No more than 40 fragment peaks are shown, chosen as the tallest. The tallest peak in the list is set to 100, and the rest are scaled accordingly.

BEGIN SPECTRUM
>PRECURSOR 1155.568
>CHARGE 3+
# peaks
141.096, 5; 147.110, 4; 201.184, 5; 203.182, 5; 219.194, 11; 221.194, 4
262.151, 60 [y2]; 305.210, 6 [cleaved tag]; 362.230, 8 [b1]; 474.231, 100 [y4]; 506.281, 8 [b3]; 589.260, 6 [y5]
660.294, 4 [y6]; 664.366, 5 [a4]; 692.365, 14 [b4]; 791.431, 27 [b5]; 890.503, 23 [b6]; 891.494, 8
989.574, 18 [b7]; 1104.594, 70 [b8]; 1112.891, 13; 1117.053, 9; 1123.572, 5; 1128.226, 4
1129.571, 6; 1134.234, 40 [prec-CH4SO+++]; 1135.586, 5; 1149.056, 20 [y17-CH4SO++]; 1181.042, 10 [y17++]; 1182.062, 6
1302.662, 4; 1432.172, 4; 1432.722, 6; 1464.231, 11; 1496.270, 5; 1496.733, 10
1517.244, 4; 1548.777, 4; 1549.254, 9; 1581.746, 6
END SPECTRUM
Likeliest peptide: (+304.21)-GGSWVVVDPTINQEK(+304.21)M(+15.99)EM(+15.99)YADPDSR
Conf.: 90%
PTMs: an iTRAQ 8-plex tag on the N-terminus, an iTRAQ 8-plex tag on K15, oxidation on M16 and oxidation on M18
Monoisotopic mass: 3463.6849 Da
Intensity explained: 73%
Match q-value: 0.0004
Protein: Acetyl-coa carboxylase (ACC1, B7G7S4)
Residues whose order the peaks leave open: G2-S3, P9-Y19, P22-D23, S24-R25

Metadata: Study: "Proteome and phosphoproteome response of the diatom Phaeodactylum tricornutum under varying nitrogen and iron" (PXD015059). Sample organism: Phaeodactylum tricornutum. Sample conditions: material: cells. Protease used: trypsin. The spectra were recorded on LTQ Orbitrap Velos.